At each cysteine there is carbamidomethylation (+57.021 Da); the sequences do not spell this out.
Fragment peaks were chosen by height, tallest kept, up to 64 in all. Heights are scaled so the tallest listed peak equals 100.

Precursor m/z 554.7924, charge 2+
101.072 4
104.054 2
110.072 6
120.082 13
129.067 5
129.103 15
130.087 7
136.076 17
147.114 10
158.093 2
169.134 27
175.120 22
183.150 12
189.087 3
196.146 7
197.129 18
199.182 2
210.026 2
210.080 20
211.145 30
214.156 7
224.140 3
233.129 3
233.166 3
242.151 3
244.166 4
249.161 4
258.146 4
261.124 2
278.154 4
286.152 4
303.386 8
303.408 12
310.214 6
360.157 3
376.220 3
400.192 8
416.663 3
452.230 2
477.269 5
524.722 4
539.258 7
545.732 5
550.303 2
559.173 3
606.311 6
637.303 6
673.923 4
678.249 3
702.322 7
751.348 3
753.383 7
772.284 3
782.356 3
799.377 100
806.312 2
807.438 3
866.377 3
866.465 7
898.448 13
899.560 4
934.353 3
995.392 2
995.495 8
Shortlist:
- IPVPYSNYR, probable, 90%
Formula: C52H77N13O14
Precursor mass error: -0.9 ppm
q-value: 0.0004
Measured neutral mass: 1107.570 Da
Order taken from the database: N7-Y8
Assignments: 175.120 y1 +R; 452.230 y3 +NY; 539.258 y4 +S; 702.322 y5 +Y; 799.377 y6 +P; 400.192 y6²⁺; 898.448 y7 +V; 995.495 y8 +P; 211.145 b2 +IP; 310.214 b3 +V; 158.093 y1-NH3; 782.356 y6-NH3; 183.150 a2; 169.134 PV-CO internal; 197.129 PV internal; 233.129 PY-CO internal; 261.124 PY internal; 136.076 imm. Y

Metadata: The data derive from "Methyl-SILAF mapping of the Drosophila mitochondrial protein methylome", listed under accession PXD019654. The sample was taken from Drosophila melanogaster. Digest: trypsin. How were the ions fragmented? By HCD.